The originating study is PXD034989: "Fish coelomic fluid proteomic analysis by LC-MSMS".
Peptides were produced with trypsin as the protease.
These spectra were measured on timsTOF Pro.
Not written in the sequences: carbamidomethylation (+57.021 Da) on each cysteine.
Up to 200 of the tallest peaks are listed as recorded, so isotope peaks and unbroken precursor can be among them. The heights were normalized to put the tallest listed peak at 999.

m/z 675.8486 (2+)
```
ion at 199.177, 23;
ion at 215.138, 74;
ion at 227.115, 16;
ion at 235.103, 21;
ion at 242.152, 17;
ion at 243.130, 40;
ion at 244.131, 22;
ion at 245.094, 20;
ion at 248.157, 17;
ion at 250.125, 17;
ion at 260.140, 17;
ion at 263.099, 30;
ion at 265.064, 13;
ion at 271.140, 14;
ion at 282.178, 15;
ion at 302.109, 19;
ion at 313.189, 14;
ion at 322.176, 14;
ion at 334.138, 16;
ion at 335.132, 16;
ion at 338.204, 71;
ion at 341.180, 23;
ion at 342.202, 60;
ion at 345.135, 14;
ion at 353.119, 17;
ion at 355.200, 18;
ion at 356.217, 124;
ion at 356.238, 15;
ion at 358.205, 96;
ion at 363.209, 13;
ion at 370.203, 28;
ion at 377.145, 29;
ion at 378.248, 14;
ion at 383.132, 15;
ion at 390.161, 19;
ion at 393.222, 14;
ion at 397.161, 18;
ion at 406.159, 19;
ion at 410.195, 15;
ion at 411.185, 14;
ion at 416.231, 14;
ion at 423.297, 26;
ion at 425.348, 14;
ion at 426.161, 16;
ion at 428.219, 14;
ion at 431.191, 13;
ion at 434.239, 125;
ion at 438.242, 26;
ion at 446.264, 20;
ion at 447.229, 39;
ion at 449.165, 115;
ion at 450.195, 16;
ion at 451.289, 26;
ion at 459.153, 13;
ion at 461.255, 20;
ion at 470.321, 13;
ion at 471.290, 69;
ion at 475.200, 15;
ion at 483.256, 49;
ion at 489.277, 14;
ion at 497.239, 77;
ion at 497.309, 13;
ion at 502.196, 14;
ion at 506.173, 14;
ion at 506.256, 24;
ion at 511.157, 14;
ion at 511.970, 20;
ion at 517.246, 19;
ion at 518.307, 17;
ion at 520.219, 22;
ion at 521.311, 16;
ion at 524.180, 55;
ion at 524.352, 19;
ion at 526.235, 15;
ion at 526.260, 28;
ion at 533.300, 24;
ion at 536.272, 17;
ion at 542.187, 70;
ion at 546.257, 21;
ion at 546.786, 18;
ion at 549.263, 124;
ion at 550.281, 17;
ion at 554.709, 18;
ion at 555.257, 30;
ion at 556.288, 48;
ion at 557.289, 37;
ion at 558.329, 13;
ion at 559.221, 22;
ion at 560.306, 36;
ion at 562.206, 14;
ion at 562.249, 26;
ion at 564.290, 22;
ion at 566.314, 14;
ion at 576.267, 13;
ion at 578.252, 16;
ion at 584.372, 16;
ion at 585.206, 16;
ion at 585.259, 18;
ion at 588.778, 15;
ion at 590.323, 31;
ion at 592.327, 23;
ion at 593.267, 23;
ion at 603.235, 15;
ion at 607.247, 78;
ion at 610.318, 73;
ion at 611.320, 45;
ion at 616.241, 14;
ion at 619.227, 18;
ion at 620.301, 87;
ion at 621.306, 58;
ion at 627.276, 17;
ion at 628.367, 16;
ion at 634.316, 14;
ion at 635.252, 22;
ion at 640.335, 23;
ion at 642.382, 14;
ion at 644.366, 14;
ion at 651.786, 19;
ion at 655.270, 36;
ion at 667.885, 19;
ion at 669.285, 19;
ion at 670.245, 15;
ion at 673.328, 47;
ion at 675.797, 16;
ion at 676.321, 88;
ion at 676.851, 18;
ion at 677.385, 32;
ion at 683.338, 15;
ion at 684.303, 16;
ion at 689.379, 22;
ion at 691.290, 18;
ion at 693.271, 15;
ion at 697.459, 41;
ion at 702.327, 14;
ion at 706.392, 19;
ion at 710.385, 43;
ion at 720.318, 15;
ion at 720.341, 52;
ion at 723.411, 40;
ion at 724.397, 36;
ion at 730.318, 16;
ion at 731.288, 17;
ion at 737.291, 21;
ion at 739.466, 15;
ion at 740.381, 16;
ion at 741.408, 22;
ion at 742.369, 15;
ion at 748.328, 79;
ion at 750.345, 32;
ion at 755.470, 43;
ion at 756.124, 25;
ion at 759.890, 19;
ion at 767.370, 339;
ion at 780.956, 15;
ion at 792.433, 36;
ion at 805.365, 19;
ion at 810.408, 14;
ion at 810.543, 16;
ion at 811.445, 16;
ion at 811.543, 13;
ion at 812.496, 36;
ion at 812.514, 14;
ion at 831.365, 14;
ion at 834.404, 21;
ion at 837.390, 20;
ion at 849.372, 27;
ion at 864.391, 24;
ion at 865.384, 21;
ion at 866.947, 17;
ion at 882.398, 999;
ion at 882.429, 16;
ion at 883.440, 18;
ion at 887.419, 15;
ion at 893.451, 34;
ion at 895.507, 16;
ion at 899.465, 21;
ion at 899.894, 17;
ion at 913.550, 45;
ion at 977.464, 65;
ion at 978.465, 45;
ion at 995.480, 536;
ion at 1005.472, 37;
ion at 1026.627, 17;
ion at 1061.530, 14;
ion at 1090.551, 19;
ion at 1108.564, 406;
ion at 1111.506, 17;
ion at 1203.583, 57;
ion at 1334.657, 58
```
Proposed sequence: EILIDFADWTK (99%)
PTMs: none | Molecular formula: C64H95N13O19 | Matched intensity: 47% | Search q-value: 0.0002 | Order taken from the database: E1-I2, T10-K11
Annotated peaks: [(248.157, "y2"), (434.239, "y3"), (549.263, "y4"), (620.301, "y5"), (767.370, "y6"), (882.398, "y7"), (995.480, "y8"), (1108.564, "y9"), (243.130, "b2"), (356.217, "b3"), (416.231, "y3-18"), (750.345, "y6-17"), (864.391, "y7-18"), (977.464, "y8-18"), (1090.551, "y9-18"), (338.204, "b3-18"), (451.289, "b4-18"), (566.314, "b5-18"), (215.138, "a2"), (263.099, "int. DF"), (334.138, "int. DFA"), (342.202, "int. LID"), (449.165, "int. DFAD"), (520.219, "int. FADW"), (621.306, "y5 M+1"), (978.465, "y8-18 M+1")]